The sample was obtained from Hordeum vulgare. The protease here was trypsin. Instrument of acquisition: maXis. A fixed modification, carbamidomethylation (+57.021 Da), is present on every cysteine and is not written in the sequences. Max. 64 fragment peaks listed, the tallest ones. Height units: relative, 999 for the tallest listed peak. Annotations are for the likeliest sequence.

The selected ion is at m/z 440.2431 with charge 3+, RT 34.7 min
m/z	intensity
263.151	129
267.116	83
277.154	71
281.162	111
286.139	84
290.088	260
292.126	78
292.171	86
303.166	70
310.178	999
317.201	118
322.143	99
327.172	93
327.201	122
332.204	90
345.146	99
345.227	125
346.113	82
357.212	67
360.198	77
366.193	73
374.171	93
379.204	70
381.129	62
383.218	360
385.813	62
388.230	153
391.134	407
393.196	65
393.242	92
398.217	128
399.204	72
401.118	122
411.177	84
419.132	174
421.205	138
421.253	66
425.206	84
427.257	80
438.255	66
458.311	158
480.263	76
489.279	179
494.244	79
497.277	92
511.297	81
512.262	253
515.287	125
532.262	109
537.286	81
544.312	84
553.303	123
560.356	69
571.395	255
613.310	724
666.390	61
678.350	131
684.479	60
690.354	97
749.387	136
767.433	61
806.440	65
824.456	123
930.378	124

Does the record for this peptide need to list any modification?
No modifications to list.

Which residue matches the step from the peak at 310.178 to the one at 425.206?
Between the peaks lies a gap of 115.028, matching aspartate (D), for which the residue mass is 115.027.

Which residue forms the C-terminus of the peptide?
That is lysine (K).

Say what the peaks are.
310.178 y2, 425.206 y3, 553.303 y4, 277.154 y4²⁺, 666.390 y5, 767.433 y6, 824.456 y7, 806.440 y7-H2O

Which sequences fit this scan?
LFAYGTLKDYK
Confidence: very strong, 99%

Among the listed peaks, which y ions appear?
y2, y3, y4, y5, y6 and y7.

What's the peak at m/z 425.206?
The signal at m/z 425.206 is annotated y3: the last 3 residues (DYK), charge 1+.

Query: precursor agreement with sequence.
A theoretical m/z of 440.2396 puts the error at +8.0 ppm.

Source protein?
PCI domain-containing protein (LOC123426003, A0A8I6XFW5), residues 71 to 81.